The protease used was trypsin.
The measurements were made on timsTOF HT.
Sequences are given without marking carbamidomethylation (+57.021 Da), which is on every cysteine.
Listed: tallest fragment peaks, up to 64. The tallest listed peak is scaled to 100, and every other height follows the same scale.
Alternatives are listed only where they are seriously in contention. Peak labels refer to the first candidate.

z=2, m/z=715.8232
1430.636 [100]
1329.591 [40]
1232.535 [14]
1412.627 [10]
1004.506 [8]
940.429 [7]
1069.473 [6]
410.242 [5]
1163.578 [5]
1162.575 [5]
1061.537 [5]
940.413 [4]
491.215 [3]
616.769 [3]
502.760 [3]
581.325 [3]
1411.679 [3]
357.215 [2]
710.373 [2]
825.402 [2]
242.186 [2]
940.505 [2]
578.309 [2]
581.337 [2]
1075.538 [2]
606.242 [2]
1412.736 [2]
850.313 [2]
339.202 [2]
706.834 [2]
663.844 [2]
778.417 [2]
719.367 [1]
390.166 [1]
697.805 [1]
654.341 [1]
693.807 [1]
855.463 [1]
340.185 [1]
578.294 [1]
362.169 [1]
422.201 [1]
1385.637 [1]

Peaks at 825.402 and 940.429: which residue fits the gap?
Delta = 115.027; match: aspartate (D) (residue mass 115.027).

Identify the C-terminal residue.
K, that is, lysine.

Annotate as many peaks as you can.
581.33 is y5; 710.37 is y6; 825.40 is y7; 940.43 is y8; 1069.47 is y9; 1232.54 is y10; 616.77 is y10^2+; 1329.59 is y11; 362.17 is b3; 491.22 is b4; 606.24 is b5; 850.31 is b7; 242.19 is y2-H2O; 1430.64 is prec; 390.17 is PYE internal

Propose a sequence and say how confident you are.
  TPYEDDEFSSLK (prob. 99%)

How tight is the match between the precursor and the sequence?
Calculation gives m/z 715.8197, hence an error of +4.8 ppm.